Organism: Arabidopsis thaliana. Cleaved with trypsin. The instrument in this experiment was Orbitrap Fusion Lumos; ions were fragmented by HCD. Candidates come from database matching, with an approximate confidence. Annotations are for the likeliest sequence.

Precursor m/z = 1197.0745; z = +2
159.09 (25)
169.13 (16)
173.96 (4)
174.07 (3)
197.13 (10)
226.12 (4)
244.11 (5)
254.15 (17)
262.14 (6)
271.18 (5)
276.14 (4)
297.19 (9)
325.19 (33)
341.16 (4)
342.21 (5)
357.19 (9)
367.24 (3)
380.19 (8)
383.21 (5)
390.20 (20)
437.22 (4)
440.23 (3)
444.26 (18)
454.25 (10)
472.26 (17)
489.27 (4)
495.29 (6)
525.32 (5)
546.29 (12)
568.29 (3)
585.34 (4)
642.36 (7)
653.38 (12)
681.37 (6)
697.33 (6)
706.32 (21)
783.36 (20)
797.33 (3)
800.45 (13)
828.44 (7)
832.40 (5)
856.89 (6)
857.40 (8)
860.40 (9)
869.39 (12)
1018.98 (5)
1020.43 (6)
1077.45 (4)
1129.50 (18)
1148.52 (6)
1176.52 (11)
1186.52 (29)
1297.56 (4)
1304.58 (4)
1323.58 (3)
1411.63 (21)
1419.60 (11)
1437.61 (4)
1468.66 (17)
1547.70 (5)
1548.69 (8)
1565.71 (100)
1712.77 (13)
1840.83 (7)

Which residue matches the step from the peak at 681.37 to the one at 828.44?
It works out to 147.07, which fits phenylalanine (F) (residue mass 147.07).

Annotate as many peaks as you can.
y2+ +DK (262.14), y4+ +GA (390.20), y5+ +V (489.27), y6+ +G (546.29), y7+ +C[Carbamidomethyl] (706.32), y8+ +Y (869.39), y10+ +PY (1129.50), y11+ +G (1186.52), y13+ +PQ (1411.63), y14+ +G (1468.66), y15+ +P (1565.71), y15++ (783.36), y16+ +F (1712.77), y16++ (856.89), y18+ +GA (1840.83), y20++ +PV (1018.98), b3+ +LGW (357.19), b4+ +P (454.25), b7+ +VGA (681.37), b8+ +F (828.44), y12-NH3+ (1297.56), y15-H2O+ (1547.70), y15-NH3+ (1548.69), a7+ (653.38), a8+ (800.45), internal PV-CO (169.13), internal PV (197.13), internal PQ (226.12), internal GW (244.11), internal PVG (254.15), internal GAF (276.14), internal PVGA (325.19), internal GWP (341.16), internal PGPQ (380.19), internal WPV (383.21), internal PGPQG (437.22), internal GWPV (440.23), internal PVGAF (472.26), immonium W (159.09), y16++ iso1 (857.40)

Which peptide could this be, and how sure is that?
LGWPVGAFPGPQGPYYC[Carbamidomethyl]GVGADK (prob. 0.99)

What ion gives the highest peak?
The m/z 1565.71 peak is y15+, meaning the last 15 residues (PGPQGPYYCGVGADK), charge 1+.

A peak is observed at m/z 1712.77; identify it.
What appears at m/z 1712.77 is y16+, namely the last 16 residues (FPGPQGPYYCGVGADK), charge 1+.

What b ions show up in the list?
b3, b4, b7 and b8.